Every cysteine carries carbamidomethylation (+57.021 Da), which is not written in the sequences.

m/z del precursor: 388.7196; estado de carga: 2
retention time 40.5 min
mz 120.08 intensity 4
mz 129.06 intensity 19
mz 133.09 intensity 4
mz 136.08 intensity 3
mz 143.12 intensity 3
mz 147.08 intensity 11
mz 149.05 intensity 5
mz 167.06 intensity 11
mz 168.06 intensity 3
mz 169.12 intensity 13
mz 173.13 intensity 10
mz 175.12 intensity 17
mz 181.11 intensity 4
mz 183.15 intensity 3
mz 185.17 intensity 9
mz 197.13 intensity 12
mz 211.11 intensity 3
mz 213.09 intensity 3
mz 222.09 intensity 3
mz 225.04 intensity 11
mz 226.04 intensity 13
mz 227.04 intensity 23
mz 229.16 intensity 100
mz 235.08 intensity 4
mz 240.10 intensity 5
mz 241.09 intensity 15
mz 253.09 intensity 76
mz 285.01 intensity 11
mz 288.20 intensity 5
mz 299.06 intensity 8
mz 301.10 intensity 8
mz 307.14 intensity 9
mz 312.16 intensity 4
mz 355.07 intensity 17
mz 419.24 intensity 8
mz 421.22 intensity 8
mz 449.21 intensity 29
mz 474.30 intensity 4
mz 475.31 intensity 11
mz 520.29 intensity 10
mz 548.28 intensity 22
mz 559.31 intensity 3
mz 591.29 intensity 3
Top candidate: HDPVVPL (0.75)
Measured neutral mass: 775.425 Da
Peak labels:
m/z 229.16: y2
m/z 253.09: b2
m/z 449.21: b4
m/z 548.28: b5
m/z 235.08: b2-18
m/z 520.29: a5
m/z 197.13: internal PV
m/z 213.09: internal DP
m/z 312.16: internal DPV

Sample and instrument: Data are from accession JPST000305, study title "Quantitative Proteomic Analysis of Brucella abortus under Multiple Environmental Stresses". The sample was taken from Brucella abortus. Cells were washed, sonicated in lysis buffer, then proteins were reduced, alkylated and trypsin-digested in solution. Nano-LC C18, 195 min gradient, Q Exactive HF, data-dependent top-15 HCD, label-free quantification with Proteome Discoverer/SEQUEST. Proteolytic enzyme: trypsin.